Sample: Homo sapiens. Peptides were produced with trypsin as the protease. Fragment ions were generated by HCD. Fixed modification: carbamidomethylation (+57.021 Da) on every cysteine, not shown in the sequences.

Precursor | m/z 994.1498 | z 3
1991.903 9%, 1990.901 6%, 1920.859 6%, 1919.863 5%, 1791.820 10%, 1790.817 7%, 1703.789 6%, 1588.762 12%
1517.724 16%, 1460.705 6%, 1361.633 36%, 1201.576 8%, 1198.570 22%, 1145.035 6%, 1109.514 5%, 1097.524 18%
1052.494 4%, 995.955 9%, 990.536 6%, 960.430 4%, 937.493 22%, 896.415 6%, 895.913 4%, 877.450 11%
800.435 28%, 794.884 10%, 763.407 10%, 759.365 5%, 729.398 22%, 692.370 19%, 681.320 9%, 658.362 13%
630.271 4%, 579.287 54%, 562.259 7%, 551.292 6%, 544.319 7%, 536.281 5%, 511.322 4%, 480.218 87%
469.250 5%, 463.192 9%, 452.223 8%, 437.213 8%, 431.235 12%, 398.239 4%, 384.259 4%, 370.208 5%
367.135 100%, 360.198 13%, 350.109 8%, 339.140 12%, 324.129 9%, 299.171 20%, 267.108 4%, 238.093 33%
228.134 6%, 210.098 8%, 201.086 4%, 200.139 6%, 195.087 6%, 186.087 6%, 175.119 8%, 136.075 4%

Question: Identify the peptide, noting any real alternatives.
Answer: (+43.01)-GHELVLANIAESDAGVYTCHAANLAGQR (confidence 99%)

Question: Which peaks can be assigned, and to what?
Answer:
* 367.135 = b3
* 480.218 = b4
* 579.287 = b5
* 1361.633 = y12
* 238.093 = b2
* 800.435 = y8
* 1198.570 = y11
* 729.398 = y7
* 937.493 = y9
* 299.171 = internal LAN
* 692.370 = b6
* 1097.524 = y10
* 1517.724 = y14
* 658.362 = y6
* 360.198 = y3
* 339.140 = a3
* 431.235 = y4
* 1588.762 = y15
* 877.450 = b8
* 1791.820 = y17 13C
* 763.407 = b7
* 794.884 = y15^2
* 1991.903 = y19 13C
* 681.320 = y12^2
* 995.955 = y19^2
* 175.119 = y1
* 452.223 = a4
* 210.098 = a2
* 1201.576 = y23^2
* 1790.817 = y17
* 544.319 = y5
* 1920.859 = y18 13C
* 551.292 = a5
* 186.087 = internal AN
* 228.134 = internal NI
* 1990.901 = y19
* 990.536 = b9
* 200.139 = internal NI-28
* 896.415 = y17^2 13C
* 1703.789 = y16
* 1460.705 = y13
* 1145.035 = y22^2
* 1109.514 = y21^2
* 1919.863 = y18
* 469.250 = y9^2
* 759.365 = y14^2
* 370.208 = internal ANIA
* 1052.494 = y20^2
* 136.075 = imm. Y
* 398.239 = internal VLAN
* 960.430 = y18^2
* 267.108 = internal HE
* 895.913 = y17^2
* 201.086 = internal AE

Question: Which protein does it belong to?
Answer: Inactive tyrosine-protein kinase 7 (PTK7, Q13308), residues 373 to 400.

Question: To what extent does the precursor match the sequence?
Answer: With a calculated m/z of 994.1492, the error comes to +0.6 ppm.

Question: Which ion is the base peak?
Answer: m/z 367.135 is assigned as b3, that is, the first 3 residues (GHE), charge 1+.